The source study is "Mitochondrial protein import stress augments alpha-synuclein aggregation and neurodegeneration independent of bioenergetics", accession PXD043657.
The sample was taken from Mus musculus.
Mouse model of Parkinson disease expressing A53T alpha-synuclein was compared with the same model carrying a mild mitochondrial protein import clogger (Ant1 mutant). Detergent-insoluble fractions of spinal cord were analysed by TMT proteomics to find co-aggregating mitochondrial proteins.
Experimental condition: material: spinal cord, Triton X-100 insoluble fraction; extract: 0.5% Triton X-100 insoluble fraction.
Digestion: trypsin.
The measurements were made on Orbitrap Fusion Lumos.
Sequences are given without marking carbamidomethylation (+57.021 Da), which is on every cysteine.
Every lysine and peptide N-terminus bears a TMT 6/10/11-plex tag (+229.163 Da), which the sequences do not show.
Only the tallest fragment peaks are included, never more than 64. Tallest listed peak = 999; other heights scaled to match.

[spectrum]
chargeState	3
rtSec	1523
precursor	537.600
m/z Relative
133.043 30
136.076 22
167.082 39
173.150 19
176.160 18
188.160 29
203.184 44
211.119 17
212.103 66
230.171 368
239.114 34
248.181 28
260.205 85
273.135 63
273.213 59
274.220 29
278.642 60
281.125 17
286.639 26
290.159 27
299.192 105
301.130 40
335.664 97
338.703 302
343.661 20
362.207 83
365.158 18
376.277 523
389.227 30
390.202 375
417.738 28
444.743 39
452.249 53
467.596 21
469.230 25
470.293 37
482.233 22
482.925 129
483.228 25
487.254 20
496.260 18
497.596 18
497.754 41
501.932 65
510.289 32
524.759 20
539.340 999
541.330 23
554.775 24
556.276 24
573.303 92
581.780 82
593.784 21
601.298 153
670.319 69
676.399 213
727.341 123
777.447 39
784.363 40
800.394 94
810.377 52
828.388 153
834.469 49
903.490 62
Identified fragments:
m/z 376.277: y(1)+ +K
m/z 539.340: y(2)+ +Y
m/z 676.399: y(3)+ +H
m/z 338.703: y(3)++
m/z 777.447: y(4)+ +T
m/z 389.227: y(4)++
m/z 834.469: y(5)+ +G
m/z 417.738: y(5)++
m/z 497.754: y(6)++ +C
m/z 554.775: y(7)++ +N
m/z 390.202: b(1)+ +C
m/z 362.207: a(1)+
m/z 211.119: TH-CO internal
m/z 239.114: TH internal
m/z 273.135: HY-CO internal
m/z 301.130: HY internal
m/z 133.043: imm(C(cam))
m/z 136.076: imm(Y)
m/z 230.171: tag ion
Likeliest peptide: CP[Oxidation]NCGTHYK (0.70)
Measured neutral mass: 1609.778 Da